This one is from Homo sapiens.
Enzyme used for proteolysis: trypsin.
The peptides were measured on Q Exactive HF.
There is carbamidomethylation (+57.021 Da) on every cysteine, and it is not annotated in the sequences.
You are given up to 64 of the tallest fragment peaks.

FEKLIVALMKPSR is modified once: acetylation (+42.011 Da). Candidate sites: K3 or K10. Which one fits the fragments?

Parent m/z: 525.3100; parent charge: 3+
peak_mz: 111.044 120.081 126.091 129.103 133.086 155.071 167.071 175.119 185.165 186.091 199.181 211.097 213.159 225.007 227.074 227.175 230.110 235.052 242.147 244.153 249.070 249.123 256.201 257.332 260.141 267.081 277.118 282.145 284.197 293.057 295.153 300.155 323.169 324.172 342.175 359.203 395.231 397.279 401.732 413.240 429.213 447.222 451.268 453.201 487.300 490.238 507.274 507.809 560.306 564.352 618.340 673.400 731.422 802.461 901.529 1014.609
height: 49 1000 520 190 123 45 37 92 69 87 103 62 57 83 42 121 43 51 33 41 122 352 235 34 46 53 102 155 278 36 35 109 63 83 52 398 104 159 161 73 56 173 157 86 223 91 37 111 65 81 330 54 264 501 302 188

So it is K3: FEK[Acetyl]LIVALMKPSR. The observation of y5 at 618.340, y7 at 802.461 and y8 at 901.529 is consistent with K3 and inconsistent with K10.

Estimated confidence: 0.99
Labelled peaks:
120.081 → imm F
126.091 → imm K(ac)-NH3
175.119 → y1
185.165 → int. IV-CO
199.181 → int. LI-CO
213.159 → int. IV
227.175 → int. LI
244.153 → y4^2+
249.123 → a2
256.201 → int. K[Acetyl]L-CO
260.141 → int. MK
277.118 → b2
282.145 → int. EK[Acetyl]-H2O
284.197 → int. K[Acetyl]L
300.155 → int. EK[Acetyl]
342.175 → y3-NH3
359.203 → y3
395.231 → int. EK[Acetyl]L-H2O
397.279 → int. K[Acetyl]LI
401.732 → y7^2+
413.240 → int. EK[Acetyl]L
429.213 → b3-H2O
447.222 → b3
451.268 → y8^2+
487.300 → y4
507.809 → y9^2+
560.306 → b4
564.352 → y10^2+
618.340 → y5
673.400 → b5
731.422 → y6
802.461 → y7
901.529 → y8
1014.609 → y9